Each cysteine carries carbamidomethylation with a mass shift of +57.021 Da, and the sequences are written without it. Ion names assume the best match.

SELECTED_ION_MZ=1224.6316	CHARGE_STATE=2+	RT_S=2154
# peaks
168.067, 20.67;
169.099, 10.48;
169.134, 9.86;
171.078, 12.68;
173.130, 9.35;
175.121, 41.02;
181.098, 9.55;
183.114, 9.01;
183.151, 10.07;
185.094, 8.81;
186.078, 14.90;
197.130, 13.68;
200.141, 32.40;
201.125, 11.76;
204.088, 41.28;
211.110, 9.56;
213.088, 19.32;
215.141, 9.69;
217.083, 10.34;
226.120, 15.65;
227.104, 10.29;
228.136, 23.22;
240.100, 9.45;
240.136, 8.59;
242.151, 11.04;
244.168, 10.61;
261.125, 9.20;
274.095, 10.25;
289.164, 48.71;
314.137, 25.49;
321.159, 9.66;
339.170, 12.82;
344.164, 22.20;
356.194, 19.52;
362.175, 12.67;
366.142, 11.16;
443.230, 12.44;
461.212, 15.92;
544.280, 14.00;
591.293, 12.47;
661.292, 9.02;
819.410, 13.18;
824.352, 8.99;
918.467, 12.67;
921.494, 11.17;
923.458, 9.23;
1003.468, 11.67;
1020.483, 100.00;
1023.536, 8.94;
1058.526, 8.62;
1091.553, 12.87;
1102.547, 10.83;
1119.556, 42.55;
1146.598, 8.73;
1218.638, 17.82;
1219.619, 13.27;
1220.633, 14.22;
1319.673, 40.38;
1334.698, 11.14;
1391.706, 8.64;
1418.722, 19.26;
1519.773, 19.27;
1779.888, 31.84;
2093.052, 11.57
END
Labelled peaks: 175.121 -> y1 | 289.164 -> y3 | 461.212 -> y5 | 661.292 -> y7 | 824.352 -> y8 | 1020.483 -> y10 | 1119.556 -> y11 | 1218.638 -> y12 | 1319.673 -> y13 | 1418.722 -> y14 | 1519.773 -> y15 | 1779.888 -> y17 | 2093.052 -> y20 | 228.136 -> b2 | 356.194 -> b3 | 1003.468 -> y10-NH3 | 1102.547 -> y21-NH3^2 | 211.110 -> b2-NH3 | 339.170 -> b3-NH3 | 200.141 -> a2 | 169.134 -> internal VP-CO | 173.130 -> internal TV-CO | 183.114 -> internal TV-H2O | 185.094 -> internal PD-CO | 197.130 -> internal VP | 201.125 -> internal TV | 213.088 -> internal PD | 217.083 -> internal DT | 226.120 -> internal QP | 242.151 -> internal LQ | 261.125 -> internal PY | 314.137 -> internal PDT | 344.164 -> internal TPY-H2O | 362.175 -> internal TPY
Interpretation: NLQPDTPYTVTVVPVYAEGDGGR (secure)
PTMs: none
Formula: C108H166N28O37
Mass error: +21.1 ppm
Share of listed intensity explained: 66%
Bond coverage: 14 of 22
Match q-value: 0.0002
Protein: Collagen type XII alpha 1 chain (Col12a1, A0A0G2KAJ7)
Position in protein: 1903-1925
Protein's organism: Rattus norvegicus

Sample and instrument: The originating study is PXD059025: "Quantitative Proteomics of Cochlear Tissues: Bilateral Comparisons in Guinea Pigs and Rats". The study's record names Rattus norvegicus and Cavia porcellus. Whole cochlea protein extraction, SDS-PAGE separation (about 90 µg protein), in-gel trypsin digestion of gel slices; nanoLC (UltiMate 3000) on Q Exactive Orbitrap, data-dependent top-10 MS/MS, label-free. Recorded for this sample: run type: fraction series; material: cochlea (whole tissue); health: healthy; extract: SDS-PAGE in-gel trypsin digest; fraction: gel slice 2. Proteolysis: trypsin. The peptide ions were fragmented by HCD; the mass spectrometer was Q Exactive.